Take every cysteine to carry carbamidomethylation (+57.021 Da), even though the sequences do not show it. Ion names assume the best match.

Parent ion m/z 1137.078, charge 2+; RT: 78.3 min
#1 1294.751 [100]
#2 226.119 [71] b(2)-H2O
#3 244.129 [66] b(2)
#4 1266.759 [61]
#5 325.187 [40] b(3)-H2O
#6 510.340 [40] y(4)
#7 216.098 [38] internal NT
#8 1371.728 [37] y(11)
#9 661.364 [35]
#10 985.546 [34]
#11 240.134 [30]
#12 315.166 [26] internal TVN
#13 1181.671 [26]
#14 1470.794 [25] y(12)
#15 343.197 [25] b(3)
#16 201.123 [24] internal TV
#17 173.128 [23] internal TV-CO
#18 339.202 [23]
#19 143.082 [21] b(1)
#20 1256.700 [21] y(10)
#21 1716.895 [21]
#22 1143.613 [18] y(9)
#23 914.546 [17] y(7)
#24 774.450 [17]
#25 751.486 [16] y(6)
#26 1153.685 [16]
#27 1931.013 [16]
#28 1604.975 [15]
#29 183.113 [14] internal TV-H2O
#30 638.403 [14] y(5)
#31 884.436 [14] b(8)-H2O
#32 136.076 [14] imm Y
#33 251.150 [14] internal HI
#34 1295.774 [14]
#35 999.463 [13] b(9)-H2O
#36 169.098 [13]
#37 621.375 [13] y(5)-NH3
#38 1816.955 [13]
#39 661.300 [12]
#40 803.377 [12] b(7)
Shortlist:
1. [Carbamyl]-VTVNTNMVDLNDYLQHILK | strong
PTMs: carbamylation on the N-terminus
Calculated monoisotopic mass: 2272.1522 Da
Share of listed intensity explained: 58%
Protein's organism: Homo sapiens
Precursor neutral mass: 2272.141 Da

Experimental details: The origin of the sample is Homo sapiens. The sample: clinical group: histologically normal; time: adult; material: monocytes; extract: basic reversed-phase peptide fractionation; method: basic reversed-phase fractionation, LTQ Orbitrap Elite; fraction: 05. The digest was prepared with trypsin. The experiment used HCD for fragmentation.